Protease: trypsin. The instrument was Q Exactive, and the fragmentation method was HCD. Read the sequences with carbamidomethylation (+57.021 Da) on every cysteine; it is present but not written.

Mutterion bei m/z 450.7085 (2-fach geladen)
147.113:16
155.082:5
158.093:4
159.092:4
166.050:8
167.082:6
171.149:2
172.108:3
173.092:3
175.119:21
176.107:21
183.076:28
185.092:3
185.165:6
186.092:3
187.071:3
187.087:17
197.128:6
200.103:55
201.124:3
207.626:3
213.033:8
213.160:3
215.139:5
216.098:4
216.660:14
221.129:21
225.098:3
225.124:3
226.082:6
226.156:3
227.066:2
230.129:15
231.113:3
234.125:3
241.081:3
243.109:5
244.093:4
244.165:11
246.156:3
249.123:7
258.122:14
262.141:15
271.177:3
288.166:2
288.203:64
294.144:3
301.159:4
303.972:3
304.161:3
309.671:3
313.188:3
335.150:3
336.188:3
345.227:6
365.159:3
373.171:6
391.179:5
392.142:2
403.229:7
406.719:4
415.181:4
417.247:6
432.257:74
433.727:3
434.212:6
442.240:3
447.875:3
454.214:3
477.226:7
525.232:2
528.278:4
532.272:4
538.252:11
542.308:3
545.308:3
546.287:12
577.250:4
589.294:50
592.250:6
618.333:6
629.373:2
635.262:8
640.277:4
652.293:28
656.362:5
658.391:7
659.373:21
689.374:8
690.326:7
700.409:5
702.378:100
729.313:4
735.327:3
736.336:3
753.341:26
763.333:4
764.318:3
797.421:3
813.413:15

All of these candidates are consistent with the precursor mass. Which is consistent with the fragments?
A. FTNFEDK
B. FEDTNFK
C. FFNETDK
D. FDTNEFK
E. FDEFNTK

Best fit: A

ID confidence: 0.99
Annotated peaks:
147.113,y1
262.141,y2
391.179,y3
538.252,y4
652.293,y5
753.341,y6
249.123,b2
373.171,y3-H2O
635.262,y5-NH3
735.327,y6-H2O
231.113,b2-H2O
221.129,a2